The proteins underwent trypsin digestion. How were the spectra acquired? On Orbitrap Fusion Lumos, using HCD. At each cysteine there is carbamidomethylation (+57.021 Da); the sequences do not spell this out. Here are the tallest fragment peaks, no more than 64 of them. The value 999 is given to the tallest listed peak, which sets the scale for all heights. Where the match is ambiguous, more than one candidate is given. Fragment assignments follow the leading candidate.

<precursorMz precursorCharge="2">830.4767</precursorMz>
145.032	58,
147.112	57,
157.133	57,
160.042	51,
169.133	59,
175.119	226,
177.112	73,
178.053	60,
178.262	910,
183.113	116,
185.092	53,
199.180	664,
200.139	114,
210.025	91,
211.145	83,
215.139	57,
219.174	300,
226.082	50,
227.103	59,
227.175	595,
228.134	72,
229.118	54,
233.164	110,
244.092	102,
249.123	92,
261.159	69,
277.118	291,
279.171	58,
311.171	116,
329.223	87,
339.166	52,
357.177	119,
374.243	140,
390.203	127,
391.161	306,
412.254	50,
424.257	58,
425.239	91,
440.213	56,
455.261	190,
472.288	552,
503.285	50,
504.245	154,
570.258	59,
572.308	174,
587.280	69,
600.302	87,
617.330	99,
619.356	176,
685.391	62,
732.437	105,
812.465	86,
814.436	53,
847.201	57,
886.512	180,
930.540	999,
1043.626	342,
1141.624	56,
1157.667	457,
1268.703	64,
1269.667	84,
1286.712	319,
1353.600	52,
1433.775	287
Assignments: y1 (175.12), y4 (472.29), y5 (619.36), y6 (732.44), y8 (930.54), y9 (1043.63), y10 (1157.67), y11 (1286.71), y12 (1433.78), b2 (227.18), b3 (374.24), b4 (503.29), b5 (617.33), y4-NH3 (455.26), y7-NH3 (812.47), b5-NH3 (600.30), b7-NH3 (814.44), b11-NH3 (1268.70), a2 (199.18), internal NL-CO (200.14), internal PL (211.15), internal LT (215.14), internal EN-H2O (226.08), internal NL (228.13), internal LF-CO (233.16), internal EN (244.09), internal FE-CO (249.12), internal LF (261.16), internal FE (277.12), internal ENL-H2O (339.17), internal ENL (357.18), internal LFE (390.20), internal FEN (391.16), internal LFEN (504.25)
Potential peptides:
- ILFENLTPLFPTVR 99%
Formula: C80H126N18O20
Mass error: -0.4 ppm
Explained intensity: 69%
Bonds covered: 9 of 13
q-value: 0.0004
Precursor neutral mass: 1658.939 Da
Residues whose order the peaks leave open: T7-P8, P11-V13